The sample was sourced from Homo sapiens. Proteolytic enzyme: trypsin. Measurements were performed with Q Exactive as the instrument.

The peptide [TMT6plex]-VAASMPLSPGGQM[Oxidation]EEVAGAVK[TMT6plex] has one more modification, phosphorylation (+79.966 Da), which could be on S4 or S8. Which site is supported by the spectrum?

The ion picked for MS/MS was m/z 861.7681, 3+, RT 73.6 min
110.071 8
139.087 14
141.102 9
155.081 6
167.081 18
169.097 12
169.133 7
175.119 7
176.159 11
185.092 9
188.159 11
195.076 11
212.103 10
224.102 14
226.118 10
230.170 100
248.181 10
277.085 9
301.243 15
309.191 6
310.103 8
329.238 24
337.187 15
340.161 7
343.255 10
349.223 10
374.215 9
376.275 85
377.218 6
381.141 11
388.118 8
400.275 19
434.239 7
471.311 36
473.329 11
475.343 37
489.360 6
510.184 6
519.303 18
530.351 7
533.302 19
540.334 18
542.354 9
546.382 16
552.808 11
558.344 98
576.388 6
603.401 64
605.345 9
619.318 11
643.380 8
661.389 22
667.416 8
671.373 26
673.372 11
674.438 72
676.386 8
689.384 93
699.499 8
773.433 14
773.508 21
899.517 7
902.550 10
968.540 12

S8 accounts for b4 at 558.344, b5 at 689.384 and b7 at 899.517, which S4 cannot do. S8 is the site: [TMT6plex]-VAASMPLS[Phospho]PGGQM[Oxidation]EEVAGAVK[TMT6plex].

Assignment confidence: almost certain, 99%
Ion assignments: 155.081 PG internal | 212.103 PGG internal | 230.170 cleaved tag | 277.085 M[Oxidation]E internal | 301.243 a1 | 329.238 b1 | 340.161 PGGQ internal | 376.275 y1 | 400.275 b2 | 471.311 b3 | 475.343 y2 | 530.351 a4 | 540.334 b4-H2O | 546.382 y3 | 558.344 b4 | 603.401 y4 | 661.389 a5 | 671.373 b5-H2O | 674.438 y5 | 689.384 b5 | 773.508 y6 | 899.517 b7 | 902.550 y7 | 968.540 b8-H3PO4